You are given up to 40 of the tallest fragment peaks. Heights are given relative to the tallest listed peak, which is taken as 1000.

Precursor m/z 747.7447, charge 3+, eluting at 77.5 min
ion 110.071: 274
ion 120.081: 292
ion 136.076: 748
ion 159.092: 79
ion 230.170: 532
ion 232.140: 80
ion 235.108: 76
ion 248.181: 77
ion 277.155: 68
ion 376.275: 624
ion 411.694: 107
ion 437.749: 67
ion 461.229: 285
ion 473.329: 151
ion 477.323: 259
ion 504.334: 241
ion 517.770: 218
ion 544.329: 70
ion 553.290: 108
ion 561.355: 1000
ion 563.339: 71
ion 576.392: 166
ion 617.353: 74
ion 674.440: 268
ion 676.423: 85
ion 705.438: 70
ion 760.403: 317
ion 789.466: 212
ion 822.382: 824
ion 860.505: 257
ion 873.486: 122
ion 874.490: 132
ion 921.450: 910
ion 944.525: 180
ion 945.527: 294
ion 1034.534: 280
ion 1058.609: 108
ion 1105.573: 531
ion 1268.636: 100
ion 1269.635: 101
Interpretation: [+229.1629]-EQGYDVIAYLAN[+0.9840]IGQK[+229.1629]
Estimated confidence: 0.99
Modifications: a TMT 6/10/11-plex tag on the N-terminus, deamidation on N12 and a TMT 6/10/11-plex tag on K16
Calculated mass: 2240.2094 Da
Precursor mass error: +1.3 ppm
Measured neutral mass: 2240.212 Da
Assignments: 376.275 is y1, 504.334 is y2, 561.355 is y3, 674.440 is y4, 789.466 is y5, 860.505 is y6, 822.382 is b5, 921.450 is b6, 1034.534 is b7, 1105.573 is b8, 1268.636 is b9, 544.329 is y3-NH3, 235.108 is int. AY, 277.155 is int. YL, 136.076 is immonium Y, 230.170 is intact tag, 1269.635 is b9 iso1

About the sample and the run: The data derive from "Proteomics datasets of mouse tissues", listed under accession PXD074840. organism=Mus musculus. Experimental condition: strain: C57BL/6N; sex: male and female mixed in TMT set. The proteins were cleaved with trypsin. Precursors were fragmented using HCD; instrument: Orbitrap Exploris 240.